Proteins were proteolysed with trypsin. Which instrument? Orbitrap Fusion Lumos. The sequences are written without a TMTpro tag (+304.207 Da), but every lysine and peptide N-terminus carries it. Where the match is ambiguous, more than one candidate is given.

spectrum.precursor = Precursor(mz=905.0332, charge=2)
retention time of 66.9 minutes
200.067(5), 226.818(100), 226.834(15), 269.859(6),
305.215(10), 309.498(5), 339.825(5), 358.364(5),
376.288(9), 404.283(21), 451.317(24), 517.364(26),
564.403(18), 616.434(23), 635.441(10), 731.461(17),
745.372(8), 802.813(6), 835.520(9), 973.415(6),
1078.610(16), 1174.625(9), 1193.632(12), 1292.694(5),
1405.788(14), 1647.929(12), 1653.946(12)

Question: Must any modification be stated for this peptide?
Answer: Yes, modified as follows: deamidation on N4.

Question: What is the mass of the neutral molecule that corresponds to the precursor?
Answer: Multiplying (m/z − 1.00728) by 2 gives a neutral mass of 1808.052 Da.

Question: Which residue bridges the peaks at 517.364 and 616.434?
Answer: Subtraction gives 99.070, which matches the residue mass of valine (V) (99.068).

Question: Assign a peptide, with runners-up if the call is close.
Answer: VLVN[Deamidated]NEEAALK
ID confidence: confident
Not ruled out: none

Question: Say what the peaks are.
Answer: {"517.364": "b2+", "451.317": "y1+", "616.434": "b3+", "404.283": "b1+", "564.403": "y2+", "731.461": "b4+", "1078.610": "y7+", "1405.788": "y10+", "1193.632": "y8+", "305.215": "whole tag", "635.441": "y3+", "376.288": "a1+", "835.520": "y5+", "1174.625": "b8+", "1292.694": "y9+"}